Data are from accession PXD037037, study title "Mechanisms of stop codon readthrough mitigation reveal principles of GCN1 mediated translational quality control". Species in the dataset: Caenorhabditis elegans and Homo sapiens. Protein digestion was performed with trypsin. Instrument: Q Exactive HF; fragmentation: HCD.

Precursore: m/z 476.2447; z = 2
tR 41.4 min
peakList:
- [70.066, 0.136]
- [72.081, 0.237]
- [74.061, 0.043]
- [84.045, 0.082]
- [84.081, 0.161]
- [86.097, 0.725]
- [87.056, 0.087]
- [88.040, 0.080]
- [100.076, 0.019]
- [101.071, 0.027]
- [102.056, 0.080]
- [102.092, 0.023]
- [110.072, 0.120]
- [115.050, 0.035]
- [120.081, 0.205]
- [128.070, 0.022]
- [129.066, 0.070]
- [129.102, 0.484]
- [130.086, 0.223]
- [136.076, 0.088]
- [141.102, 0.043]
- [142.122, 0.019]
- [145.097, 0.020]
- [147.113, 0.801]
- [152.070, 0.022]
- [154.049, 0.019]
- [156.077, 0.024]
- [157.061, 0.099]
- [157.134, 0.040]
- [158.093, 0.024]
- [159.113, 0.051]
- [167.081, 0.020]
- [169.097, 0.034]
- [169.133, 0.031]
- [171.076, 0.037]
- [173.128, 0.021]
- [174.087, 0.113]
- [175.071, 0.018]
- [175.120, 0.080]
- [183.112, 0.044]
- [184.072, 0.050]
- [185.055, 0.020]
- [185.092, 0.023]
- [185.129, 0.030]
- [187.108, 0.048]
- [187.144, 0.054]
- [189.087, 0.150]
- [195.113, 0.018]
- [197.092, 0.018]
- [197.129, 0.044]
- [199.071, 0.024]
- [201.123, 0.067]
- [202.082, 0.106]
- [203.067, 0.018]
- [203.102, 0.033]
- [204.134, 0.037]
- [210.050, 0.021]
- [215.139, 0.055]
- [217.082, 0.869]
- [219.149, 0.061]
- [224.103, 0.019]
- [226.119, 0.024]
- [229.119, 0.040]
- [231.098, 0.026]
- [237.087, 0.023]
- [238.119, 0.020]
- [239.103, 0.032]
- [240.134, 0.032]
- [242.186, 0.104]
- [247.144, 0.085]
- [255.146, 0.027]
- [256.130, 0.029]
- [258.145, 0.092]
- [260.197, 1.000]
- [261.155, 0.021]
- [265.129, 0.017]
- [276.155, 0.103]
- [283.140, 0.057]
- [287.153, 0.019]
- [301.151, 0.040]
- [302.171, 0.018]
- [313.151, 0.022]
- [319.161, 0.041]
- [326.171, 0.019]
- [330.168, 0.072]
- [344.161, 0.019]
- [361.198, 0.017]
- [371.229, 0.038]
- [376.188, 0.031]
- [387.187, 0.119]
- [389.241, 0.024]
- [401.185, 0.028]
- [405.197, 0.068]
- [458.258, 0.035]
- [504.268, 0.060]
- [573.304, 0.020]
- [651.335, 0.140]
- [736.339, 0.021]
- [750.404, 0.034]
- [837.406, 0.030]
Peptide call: NSVFVEEK
Assignment confidence: 99%
Modified residues: none; Calculated mass: 950.4709 Da; Intensity explained: 38%; Cleavages seen: 6 of 7; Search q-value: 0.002; From protein: Uncharacterized protein (C10B5.3, O16319); Protein positions: 98-105; Taxon: Caenorhabditis elegans; Order taken from the database: N1-S2
Labelled peaks: immonium V 72.081, immonium E-H2O 84.045, immonium K-NH3 84.081, a1 87.056, immonium E 102.056, immonium F 120.081, y1-H2O 129.102, y1-NH3 130.086, y1 147.113, a2 174.087, b2-H2O 184.072, b2-NH3 185.055, b2 202.082, y2-H2O 258.145, y2 276.155, b3-H2O 283.140, b3 301.151, y5 2+ 326.171, internal-FVE 376.188, y3-H2O 387.187, y3 405.197, y4 504.268, y5 651.335, y6 750.404